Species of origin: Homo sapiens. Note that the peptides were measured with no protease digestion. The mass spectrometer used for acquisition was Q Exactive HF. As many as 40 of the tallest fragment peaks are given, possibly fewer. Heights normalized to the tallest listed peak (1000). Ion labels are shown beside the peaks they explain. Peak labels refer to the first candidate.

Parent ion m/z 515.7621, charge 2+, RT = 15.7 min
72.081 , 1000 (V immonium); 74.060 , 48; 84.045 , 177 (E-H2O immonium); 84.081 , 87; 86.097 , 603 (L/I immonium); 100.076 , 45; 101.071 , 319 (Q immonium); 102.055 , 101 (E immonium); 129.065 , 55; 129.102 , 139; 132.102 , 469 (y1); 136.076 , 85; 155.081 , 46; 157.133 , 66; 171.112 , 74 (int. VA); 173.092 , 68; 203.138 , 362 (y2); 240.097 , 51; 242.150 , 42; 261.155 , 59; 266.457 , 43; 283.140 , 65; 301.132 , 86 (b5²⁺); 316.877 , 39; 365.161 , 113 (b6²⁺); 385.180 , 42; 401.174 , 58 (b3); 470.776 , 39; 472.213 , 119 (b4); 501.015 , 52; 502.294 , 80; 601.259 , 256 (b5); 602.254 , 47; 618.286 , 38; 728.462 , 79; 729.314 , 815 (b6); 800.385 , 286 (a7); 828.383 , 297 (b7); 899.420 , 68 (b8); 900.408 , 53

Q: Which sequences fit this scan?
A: REDAEQVAL
Certainty: 99%
Could also be: nothing close